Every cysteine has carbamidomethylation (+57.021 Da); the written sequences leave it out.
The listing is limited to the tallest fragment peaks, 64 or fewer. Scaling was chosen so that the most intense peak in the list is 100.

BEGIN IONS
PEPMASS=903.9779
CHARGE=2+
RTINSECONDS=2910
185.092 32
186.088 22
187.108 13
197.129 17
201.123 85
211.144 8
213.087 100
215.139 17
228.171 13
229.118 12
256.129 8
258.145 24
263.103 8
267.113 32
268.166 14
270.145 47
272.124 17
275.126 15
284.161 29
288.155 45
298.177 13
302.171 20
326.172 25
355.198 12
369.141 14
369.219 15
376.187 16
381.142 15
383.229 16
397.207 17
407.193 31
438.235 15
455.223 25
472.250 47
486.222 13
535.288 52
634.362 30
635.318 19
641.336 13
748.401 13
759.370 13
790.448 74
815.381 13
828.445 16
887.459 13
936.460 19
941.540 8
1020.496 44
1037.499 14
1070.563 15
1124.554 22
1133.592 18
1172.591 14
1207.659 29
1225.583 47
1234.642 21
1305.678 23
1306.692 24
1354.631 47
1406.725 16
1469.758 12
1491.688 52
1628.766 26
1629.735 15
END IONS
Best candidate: TVSLTATIDN[Deamidated]GVVKMEK
Confidence in the match: near certain, 98%
Mods: deamidation on N10
Formula: C77H135N19O28S
Monoisotopic mass: 1805.9445 Da
Precursor error: -1.8 ppm
Intensity explained: 40%
Bonds covered: 11 of 16
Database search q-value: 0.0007
Protein's organism: Leishmania mexicana
Measured neutral mass: 1805.941 Da
Peak annotations:
m/z 201.123: b2
m/z 258.145: y2-H2O
m/z 270.145: b3-H2O
m/z 272.124: internal N[Deamidated]GV
m/z 284.161: internal SLT-H2O
m/z 288.155: b3
m/z 302.171: internal SLT
m/z 383.229: b4-H2O
m/z 407.193: y3
m/z 535.288: y4
m/z 634.362: y5
m/z 790.448: y7
m/z 887.459: y8-H2O
m/z 1020.496: y9
m/z 1133.592: y10
m/z 1234.642: y11
m/z 1305.678: y12
m/z 1306.692: y12 iso1
m/z 1406.725: y13

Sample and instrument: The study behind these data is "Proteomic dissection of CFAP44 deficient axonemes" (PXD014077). Sample organism: Leishmania mexicana MHOM/GT/2001/U1103. Experimental condition: strain: MHOM/GT/2001/U1103 Cas9 T7; material: flagellar skeletons (axonemes) of promastigotes; genotype: parental (Cas9 T7); extract: detergent- and salt-insoluble flagellar skeleton fraction. Protease for the digest: trypsin. How were the spectra acquired? On Q Exactive, using HCD.